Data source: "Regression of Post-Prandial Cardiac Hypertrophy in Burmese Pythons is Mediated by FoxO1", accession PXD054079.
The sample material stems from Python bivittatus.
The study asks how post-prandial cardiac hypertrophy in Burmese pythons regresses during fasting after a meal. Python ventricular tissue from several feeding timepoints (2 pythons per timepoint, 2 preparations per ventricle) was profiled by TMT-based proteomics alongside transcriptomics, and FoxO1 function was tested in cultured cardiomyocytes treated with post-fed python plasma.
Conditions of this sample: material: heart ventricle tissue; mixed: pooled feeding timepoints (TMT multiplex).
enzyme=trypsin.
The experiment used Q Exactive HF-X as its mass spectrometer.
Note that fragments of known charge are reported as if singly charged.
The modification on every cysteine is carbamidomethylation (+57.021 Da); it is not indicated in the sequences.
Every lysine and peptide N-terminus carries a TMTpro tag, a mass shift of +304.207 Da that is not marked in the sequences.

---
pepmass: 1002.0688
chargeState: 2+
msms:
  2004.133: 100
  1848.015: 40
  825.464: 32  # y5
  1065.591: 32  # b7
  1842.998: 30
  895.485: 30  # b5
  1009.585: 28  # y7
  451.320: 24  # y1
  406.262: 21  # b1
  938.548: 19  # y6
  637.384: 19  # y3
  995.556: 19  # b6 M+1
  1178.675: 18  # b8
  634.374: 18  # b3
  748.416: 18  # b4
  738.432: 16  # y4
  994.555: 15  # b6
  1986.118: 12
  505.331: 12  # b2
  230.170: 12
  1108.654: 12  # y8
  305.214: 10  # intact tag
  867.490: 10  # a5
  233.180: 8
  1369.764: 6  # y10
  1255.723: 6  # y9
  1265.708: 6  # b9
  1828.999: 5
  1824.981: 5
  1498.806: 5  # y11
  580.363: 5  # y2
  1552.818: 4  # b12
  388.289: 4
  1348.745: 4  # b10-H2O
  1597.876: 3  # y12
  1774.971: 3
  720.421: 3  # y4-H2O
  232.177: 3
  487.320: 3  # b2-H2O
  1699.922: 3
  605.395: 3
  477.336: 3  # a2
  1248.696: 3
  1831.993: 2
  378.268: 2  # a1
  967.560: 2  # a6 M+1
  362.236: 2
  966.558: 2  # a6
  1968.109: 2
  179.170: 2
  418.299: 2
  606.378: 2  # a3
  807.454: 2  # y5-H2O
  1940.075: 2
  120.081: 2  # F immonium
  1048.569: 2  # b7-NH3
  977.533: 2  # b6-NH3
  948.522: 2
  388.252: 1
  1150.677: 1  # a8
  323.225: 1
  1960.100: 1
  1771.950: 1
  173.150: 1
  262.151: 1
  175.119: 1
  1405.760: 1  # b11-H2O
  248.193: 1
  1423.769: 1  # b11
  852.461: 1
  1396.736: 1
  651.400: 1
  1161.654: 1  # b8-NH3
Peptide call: TVENFVALSTGEK
Confidence in the match: 99%
Chemical formula: C77[13C]14H149N17[15N]4O28
Monoisotopic mass: 2002.1232 Da
Precursor error: -0.1 ppm
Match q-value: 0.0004
Protein: Peptidyl-prolyl cis-trans isomerase (PPIB, A0A9F2MZE3)
Location: 51-63
Taxon: Python bivittatus
Neutral mass: 2002.123 Da
Residues the ladder does not order: none